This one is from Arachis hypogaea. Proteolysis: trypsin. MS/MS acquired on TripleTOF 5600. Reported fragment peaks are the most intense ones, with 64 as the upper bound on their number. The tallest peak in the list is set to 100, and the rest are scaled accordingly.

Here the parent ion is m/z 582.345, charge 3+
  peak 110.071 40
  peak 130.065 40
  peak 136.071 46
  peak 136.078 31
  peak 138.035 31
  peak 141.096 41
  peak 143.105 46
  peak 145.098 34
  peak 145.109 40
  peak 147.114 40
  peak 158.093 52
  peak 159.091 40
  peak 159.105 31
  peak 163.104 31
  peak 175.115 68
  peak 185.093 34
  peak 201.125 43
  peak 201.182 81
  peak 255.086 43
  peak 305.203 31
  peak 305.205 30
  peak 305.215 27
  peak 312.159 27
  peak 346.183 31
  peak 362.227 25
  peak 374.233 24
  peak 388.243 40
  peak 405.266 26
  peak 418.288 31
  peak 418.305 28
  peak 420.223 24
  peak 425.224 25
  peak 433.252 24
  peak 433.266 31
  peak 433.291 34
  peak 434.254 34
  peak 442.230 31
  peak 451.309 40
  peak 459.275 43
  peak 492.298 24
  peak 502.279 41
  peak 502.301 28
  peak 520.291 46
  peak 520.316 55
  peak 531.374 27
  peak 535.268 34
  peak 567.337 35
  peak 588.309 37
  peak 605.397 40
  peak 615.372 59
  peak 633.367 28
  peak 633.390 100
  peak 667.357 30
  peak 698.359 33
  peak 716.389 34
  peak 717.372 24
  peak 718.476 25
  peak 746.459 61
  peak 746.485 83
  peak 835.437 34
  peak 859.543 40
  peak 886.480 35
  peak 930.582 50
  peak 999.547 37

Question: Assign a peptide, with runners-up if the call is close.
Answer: [iTRAQ8plex]-QSILLAVQELGNR
Match confidence: near certain, 99%

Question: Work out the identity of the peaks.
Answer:
y1 175.115
y3 346.183
y4 459.275
y5 588.309
y8 886.480
y9 999.547
b1 433.266
b2 520.291
b3 633.390
b4 746.459
b5 859.543
b6 930.582
y1-NH3 158.093
y4-NH3 442.230
y6-H2O 698.359
b2-H2O 502.301
b3-H2O 615.372
a1 405.266
a2 492.298
a3 605.397
a4 718.476